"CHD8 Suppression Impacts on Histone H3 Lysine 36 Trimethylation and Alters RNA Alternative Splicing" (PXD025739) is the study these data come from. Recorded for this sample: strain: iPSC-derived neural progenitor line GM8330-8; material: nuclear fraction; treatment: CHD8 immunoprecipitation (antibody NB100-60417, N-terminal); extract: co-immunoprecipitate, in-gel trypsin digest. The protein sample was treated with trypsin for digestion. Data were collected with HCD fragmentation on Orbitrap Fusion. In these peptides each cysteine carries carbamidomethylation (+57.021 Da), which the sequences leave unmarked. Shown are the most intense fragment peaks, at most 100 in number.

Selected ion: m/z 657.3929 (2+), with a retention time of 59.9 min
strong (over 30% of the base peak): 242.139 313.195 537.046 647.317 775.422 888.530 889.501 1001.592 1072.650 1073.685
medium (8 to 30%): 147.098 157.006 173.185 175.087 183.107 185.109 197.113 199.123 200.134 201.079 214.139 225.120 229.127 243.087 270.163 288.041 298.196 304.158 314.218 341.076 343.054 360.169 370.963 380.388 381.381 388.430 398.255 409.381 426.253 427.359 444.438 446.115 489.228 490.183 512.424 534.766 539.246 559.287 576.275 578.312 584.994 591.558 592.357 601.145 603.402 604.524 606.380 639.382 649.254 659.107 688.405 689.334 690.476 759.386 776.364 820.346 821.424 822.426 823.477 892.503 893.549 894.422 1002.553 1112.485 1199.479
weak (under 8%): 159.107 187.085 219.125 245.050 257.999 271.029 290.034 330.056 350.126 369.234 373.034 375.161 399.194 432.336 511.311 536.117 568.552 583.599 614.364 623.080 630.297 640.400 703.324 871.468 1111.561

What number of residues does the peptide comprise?
Number of residues: 11.

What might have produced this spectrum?
LQAILKPMMLR
Posterior probability: 99%

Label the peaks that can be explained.
b2-NH3	225.12
b3	313.20
y10-NH3++	592.36
y5-NH3	630.30
y5	647.32
y6	775.42
y7-NH3	871.47
y7	888.53
y8	1001.59
y9	1072.65

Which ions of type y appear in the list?
y5, y6, y7, y8 and y9.

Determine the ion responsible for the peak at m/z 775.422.
At m/z 775.422: y6, corresponding to the last 6 residues (KPMMLR), charge 1+.

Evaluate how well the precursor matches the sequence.
Theoretical m/z = 657.3934, thus error = -0.8 ppm.